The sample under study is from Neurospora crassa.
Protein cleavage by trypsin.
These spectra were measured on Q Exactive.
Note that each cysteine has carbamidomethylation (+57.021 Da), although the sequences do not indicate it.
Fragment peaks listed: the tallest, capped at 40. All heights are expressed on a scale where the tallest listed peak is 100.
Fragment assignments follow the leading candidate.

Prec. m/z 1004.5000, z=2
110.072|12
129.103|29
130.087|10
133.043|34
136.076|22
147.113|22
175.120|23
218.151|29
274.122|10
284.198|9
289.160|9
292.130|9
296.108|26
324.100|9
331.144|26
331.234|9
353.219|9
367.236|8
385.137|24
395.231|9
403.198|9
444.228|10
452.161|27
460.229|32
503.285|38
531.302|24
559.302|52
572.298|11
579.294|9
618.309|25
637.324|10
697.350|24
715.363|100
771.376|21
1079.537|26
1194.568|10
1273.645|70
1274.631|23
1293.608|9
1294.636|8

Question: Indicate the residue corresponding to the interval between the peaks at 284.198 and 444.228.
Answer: Observed difference: 160.030. Matching residue: cysteine (C) with carbamidomethylation. Residue mass: 160.031.

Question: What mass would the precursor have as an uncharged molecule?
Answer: In daltons, 2006.985, from (m/z − 1.00728) × 2.

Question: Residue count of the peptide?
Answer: Number of residues: 18.

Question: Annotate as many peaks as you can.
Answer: y(1) = 147.113; y(2) = 218.151; y(3) = 331.234; y(5) = 503.285; y(6) = 618.309; y(7) = 715.363; y(10) = 1079.537; y(12) = 1273.645; y(12)(2+) = 637.324; b(3) = 284.198; b(4) = 444.228; b(10) = 1194.568; y(1)-18 = 129.103; y(1)-17 = 130.087; y(7)-18 = 697.350; int. IC = 274.122; int. YQ = 292.130; int. CY-28 = 296.108; int. CY = 324.100; int. GIC = 331.144; int. PN[+0.9840]GD = 385.137; int. CYQ = 452.161; int. QPPH = 460.229; int. PPHQV = 559.302; immonium H = 110.072; immonium C(cam) = 133.043; immonium Y = 136.076

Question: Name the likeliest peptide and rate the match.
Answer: LGICYQPPHQVPN[+0.9840]GDLAK (99%)

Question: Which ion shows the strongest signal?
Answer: That peak, m/z 715.363, is y(7): the last 7 residues (PNGDLAK), charge 1+.

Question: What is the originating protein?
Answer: Tubulin alpha-B chain (tba-2, P38669), residues 353 to 370.

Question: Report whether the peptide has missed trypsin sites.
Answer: None were missed.